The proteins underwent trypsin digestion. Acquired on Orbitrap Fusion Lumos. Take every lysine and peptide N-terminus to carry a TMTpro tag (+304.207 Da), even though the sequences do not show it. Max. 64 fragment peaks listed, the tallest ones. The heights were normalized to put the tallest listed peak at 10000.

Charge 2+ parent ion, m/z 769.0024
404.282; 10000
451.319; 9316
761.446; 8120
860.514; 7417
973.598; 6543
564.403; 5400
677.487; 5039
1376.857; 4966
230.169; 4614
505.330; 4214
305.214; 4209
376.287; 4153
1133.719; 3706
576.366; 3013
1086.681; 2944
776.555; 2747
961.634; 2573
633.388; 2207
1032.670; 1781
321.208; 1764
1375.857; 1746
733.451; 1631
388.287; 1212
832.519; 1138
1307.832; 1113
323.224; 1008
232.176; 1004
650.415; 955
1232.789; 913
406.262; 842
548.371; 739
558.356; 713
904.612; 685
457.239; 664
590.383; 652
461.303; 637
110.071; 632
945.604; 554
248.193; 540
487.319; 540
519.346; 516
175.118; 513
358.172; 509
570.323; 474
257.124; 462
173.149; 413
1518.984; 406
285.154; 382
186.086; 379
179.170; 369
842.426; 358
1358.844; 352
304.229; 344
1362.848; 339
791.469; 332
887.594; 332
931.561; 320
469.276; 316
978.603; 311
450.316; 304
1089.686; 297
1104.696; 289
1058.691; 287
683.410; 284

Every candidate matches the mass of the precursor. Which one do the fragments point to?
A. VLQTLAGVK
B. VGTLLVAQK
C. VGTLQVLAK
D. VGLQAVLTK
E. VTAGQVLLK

E, peptide VTAGQVLLK.

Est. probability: 99%
Assigned peaks: int. GQ 186.086 | int. AGQ 257.124 | int. GQV 285.154 | whole tag 305.214 | int. TAGQ 358.172 | a1 376.287 | b1 404.282 | y1 451.319 | b2-H2O 487.319 | b2 505.330 | a3 548.371 | b3-H2O 558.356 | y2 564.403 | b3 576.366 | b4 633.388 | y3 677.487 | a5 733.451 | b5 761.446 | y4 776.555 | a6 832.519 | b6 860.514 | y5-NH3 887.594 | y5 904.612 | a7 945.604 | y6 961.634 | b7 973.598 | y7 1032.670 | a8 1058.691 | b8 1086.681 | y8 1133.719